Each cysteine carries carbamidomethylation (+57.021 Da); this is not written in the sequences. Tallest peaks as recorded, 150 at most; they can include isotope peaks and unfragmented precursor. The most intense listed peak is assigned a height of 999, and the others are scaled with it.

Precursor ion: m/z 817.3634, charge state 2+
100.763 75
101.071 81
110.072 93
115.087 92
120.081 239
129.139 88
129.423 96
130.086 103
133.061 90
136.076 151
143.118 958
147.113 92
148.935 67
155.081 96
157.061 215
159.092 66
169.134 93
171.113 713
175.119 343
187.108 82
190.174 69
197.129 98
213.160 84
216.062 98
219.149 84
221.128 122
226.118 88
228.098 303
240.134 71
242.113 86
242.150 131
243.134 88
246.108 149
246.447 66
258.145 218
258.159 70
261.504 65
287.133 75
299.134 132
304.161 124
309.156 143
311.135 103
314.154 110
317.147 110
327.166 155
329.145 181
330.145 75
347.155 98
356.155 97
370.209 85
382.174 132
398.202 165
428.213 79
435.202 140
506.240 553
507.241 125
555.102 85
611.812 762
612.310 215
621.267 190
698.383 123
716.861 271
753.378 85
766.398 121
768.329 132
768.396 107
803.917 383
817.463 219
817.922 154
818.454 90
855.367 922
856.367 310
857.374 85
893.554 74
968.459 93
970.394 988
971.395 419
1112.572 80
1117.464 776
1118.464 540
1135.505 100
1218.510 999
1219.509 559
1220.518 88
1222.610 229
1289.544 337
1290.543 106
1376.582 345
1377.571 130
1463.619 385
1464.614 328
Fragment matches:
120.081  immonium F
143.118  a2
171.113  b2
175.119  y1
187.108  VS internal
228.098  SSA-H2O internal
240.134  b3-H2O
246.108  SSA internal
258.145  b3
287.133  y2-NH3
304.161  y2
327.166  b4-H2O
347.155  SSAT internal
398.202  b5-H2O
435.202  y3
506.240  y4
507.241  y4+i
621.267  y5
768.329  y6
855.367  y7
856.367  y7+i
857.374  y7+2i
970.394  y8
971.395  y8+i
1117.464  y9
1118.464  y9+i
1218.510  y10
1219.509  y10+i
1220.518  y10+2i
1289.544  y11
1290.543  y11+i
1376.582  y12
1463.619  y13
1464.614  y13+i
Leading candidate: AVSSATFDSFDAMER (very strong, 99%)
Modifications: none
Molecular formula: C69H104N18O26S
From protein: Uncharacterized protein Rv2557 (Rv2557, P9WLA5)
Protein positions: 171-185
Order taken from the database: A1-V2

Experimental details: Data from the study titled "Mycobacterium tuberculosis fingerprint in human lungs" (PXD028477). Species listed for the study: Homo sapiens and Mycobacterium tuberculosis H37Rv. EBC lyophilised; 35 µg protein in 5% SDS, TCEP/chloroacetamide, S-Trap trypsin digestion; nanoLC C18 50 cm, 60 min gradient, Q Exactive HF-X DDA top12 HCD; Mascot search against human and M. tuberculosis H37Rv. Conditions of this sample: material: exhaled breath condensate; extract: total protein, trypsin digest. The proteins were cleaved with trypsin. Instrument for these spectra: Q Exactive HF-X.